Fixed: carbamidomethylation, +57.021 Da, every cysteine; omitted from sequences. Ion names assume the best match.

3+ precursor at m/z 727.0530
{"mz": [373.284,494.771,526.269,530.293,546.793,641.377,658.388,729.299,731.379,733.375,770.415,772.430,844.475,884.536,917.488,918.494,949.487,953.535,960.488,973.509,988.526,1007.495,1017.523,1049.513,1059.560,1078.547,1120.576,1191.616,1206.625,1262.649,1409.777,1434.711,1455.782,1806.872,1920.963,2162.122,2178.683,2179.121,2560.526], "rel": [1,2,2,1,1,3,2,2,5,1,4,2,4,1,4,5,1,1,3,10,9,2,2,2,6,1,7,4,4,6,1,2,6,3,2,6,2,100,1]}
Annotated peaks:
ion	m/z
y3 +ILK	373.284
y5 +MH	641.377
y6 +E	770.415
y7 +F	917.488
y8 +A	988.526
y8++	494.771
y9 +A	1059.560
y9++	530.293
y10 +F	1206.625
b6	731.379
b7 +I	844.475
b8 +E	973.509
b9 +F	1120.576
b10 +A	1191.616
b11 +A	1262.649
b15	1806.872
b16++ +I	960.488
p	2179.121
Possible sequences:
1) ALRFDQIEFAAFEMHILK [secure, 99%]
Modifications: none
Calculated monoisotopic mass: 2178.1296 Da
Bond coverage: 10 of 17
Source protein: Mannonate dehydratase (uxuA, Q8XEG9)
Residues: 125-142
Precursor neutral mass: 2178.137 Da
Residues whose order the peaks leave open: A1-Q6, M14-H15, L17-K18

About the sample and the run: Species sampled: Escherichia coli. The study examines whether an unusual prolyl-tRNA synthetase isoform (ProRSx) and its tRNA (tRNAProA), found mainly in plant-pathogenic Streptomyces, let cells read GCU alanine codons as proline. A GFP-mCherry reporter protein was purified from Escherichia coli and analysed by mass spectrometry to detect Ala→Pro substitutions. The sample: material: affinity-purified GFP-mCherry reporter protein; extract: trypsin and chymotrypsin digest. Digestion: trypsin. Run on timsTOF Pro.